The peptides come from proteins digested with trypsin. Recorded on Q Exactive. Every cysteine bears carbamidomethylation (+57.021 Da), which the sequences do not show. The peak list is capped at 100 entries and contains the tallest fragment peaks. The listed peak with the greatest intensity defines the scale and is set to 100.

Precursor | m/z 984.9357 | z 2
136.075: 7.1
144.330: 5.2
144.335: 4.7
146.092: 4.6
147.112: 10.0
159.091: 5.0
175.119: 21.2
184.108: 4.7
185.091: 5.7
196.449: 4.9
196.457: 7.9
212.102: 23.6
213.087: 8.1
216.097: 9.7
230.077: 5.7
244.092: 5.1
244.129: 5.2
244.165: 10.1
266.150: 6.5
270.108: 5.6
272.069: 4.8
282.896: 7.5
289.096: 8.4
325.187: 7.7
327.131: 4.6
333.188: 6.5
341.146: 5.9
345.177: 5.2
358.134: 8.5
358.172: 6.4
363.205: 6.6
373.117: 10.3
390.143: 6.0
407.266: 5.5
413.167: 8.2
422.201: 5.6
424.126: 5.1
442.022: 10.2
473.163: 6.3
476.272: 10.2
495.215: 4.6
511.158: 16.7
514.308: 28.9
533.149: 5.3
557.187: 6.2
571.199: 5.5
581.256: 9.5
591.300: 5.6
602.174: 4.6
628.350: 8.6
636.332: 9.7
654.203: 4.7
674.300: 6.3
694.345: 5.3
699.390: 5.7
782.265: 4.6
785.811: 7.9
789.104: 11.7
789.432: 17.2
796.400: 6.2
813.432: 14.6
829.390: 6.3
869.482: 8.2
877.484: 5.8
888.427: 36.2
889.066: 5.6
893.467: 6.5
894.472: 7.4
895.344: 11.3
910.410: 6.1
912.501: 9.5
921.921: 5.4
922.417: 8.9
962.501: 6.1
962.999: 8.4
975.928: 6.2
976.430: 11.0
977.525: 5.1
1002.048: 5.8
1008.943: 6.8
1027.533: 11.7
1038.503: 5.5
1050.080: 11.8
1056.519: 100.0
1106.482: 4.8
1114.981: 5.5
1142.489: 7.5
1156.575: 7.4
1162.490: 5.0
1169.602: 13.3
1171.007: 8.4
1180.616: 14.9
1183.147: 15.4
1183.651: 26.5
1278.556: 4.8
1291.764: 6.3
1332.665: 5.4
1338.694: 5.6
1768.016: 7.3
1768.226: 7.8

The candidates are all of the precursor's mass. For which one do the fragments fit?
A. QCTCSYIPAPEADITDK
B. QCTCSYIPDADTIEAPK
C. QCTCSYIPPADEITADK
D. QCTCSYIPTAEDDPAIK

A, which is QCTCSYIPAPEADITDK.

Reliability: 0.99
Peak labels:
1056.519,y10
888.427,y8
1169.602,y11
895.344,b7-H2O
976.430,precursor-NH3++
373.117,b3-NH3
476.272,y4
147.112,y1
581.256,int(PAPEAD)
289.096,b2
413.167,int(PEAD)
136.075,imm(Y)
266.150,int(PAP)
975.928,precursor-H2O++
390.143,b3
591.300,y5
1038.503,y10-H2O
1332.665,y12
533.149,b4-NH3
244.129,y2-H2O
345.177,y3-H2O
272.069,b2-NH3
782.265,b6-H2O